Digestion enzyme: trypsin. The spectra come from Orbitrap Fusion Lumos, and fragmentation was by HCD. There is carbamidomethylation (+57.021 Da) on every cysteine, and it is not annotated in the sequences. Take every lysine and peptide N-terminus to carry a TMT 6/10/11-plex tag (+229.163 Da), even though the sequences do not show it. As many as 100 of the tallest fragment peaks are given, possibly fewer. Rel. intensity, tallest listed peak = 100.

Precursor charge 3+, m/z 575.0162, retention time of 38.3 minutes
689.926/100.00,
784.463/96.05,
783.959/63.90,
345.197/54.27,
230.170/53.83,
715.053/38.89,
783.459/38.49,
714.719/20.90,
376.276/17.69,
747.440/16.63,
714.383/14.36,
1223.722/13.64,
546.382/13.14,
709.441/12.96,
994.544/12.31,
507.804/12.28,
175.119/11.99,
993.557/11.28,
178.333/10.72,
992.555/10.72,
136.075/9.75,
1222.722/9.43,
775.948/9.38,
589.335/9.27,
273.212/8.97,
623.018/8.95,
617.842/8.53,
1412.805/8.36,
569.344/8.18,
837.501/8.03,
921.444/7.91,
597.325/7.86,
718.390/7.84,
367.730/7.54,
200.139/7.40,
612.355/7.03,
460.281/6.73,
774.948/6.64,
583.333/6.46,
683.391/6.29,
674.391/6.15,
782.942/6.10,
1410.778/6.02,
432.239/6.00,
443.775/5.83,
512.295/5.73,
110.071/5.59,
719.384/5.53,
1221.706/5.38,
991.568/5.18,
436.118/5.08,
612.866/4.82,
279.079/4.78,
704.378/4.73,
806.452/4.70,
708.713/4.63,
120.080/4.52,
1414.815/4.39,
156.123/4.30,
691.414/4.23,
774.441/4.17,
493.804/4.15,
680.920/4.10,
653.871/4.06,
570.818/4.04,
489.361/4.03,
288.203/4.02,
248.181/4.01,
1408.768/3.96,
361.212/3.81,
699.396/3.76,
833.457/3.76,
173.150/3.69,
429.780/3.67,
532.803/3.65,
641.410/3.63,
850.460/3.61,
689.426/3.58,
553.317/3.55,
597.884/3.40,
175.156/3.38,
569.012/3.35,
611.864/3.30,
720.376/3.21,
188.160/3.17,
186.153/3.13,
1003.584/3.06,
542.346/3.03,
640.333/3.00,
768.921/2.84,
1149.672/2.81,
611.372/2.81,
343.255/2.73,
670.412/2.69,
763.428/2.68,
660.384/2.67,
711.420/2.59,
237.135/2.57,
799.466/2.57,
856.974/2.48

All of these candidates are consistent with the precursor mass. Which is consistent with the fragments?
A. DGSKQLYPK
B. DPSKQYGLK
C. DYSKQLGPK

Option: B; peptide: DPSKQYGLK.

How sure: 99%
Peaks accounted for:
689.93 y8²⁺
345.20 b1
230.17 cleaved tag
376.28 y1
546.38 y3
709.44 y4
507.80 b5²⁺
136.08 imm Y
589.34 b6²⁺
617.84 b7²⁺
569.34 precursor-NH3³⁺
837.50 y5
674.39 b8²⁺
443.78 b4²⁺
680.92 y8-H2O²⁺
489.36 y2
597.88 y6²⁺
569.01 precursor-H2O³⁺
542.35 internal PSK
670.41 internal PSKQ